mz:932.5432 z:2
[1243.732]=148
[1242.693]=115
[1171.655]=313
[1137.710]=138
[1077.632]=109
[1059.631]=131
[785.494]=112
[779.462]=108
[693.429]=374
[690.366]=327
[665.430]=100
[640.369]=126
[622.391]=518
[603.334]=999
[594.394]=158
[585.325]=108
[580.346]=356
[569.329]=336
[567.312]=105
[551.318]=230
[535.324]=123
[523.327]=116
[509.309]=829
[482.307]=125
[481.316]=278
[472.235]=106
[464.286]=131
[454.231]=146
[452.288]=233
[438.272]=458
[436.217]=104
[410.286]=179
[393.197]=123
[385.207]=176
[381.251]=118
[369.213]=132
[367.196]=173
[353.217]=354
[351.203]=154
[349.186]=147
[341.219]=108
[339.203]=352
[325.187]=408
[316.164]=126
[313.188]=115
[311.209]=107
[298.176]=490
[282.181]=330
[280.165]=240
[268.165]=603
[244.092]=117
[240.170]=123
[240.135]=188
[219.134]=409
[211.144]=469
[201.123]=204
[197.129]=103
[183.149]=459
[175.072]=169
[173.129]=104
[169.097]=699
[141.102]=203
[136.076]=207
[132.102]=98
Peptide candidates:
- IAPAVGIAPLGTLSPLSSSI [98%]
Mods: none
Chemical formula: C85H146N20O26
Calculated monoisotopic mass: 1863.0717 Da
Share of listed intensity explained: 61%
From protein: Uncharacterized protein (HERILL_LOCUS3991, A0A7R8UH96)
Protein positions: 43-62
Observed mass: 1863.072 Da
Order taken from the database: I1-P3, P9-L13, P15-L16
Explained peaks:
[1243.732]=148 b14-H2O+
[1242.693]=115 y13+
[1171.655]=313 y12+
[1137.710]=138 unassigned
[1077.632]=109 unassigned
[1059.631]=131 unassigned
[785.494]=112 unassigned
[779.462]=108 unassigned
[693.429]=374 b8+
[690.366]=327 y7+
[665.430]=100 a8+
[640.369]=126 unassigned
[622.391]=518 b7+
[603.334]=999 y6+
[594.394]=158 a7+
[585.325]=108 y6-H2O+
[580.346]=356 unassigned
[569.329]=336 internal PLGTLS
[567.312]=105 unassigned
[551.318]=230 unassigned
[535.324]=123 unassigned
[523.327]=116 unassigned
[509.309]=829 b6+
[482.307]=125 unassigned
[481.316]=278 a6+
[472.235]=106 unassigned
[464.286]=131 unassigned
[454.231]=146 unassigned
[452.288]=233 b5+
[438.272]=458 internal PAVGI
[436.217]=104 unassigned
[410.286]=179 unassigned
[393.197]=123 y4+
[385.207]=176 internal SPLS
[381.251]=118 unassigned
[369.213]=132 internal PLGT
[367.196]=173 unassigned
[353.217]=354 b4+
[351.203]=154 unassigned
[349.186]=147 unassigned
[341.219]=108 internal AVGI
[339.203]=352 internal APAV
[325.187]=408 internal PAVG
[316.164]=126 unassigned
[313.188]=115 unassigned
[311.209]=107 unassigned
[298.176]=490 internal LSP
[282.181]=330 b3+
[280.165]=240 internal LSP-H2O
[268.165]=603 internal PAV
[244.092]=117 unassigned
[240.170]=123 unassigned
[240.135]=188 internal APA
[219.134]=409 y2+
[211.144]=469 unassigned
[201.123]=204 y2-H2O+
[197.129]=103 unassigned
[183.149]=459 unassigned
[175.072]=169 unassigned
[173.129]=104 unassigned
[169.097]=699 unassigned
[141.102]=203 unassigned
[136.076]=207 unassigned
[132.102]=98 y1+

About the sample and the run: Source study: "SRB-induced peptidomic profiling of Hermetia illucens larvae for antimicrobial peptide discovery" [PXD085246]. The sample was taken from Hermetia illucens. Experimental condition: material: whole larvae; time: fifth-instar larvae, 24 h after challenge; treatment: untreated control; extract: 8 M urea lysate, ultrafiltration filtrate (peptides). Protease treatment was omitted before the peptides were measured. Which instrument and fragmentation? Q Exactive HF-X and HCD.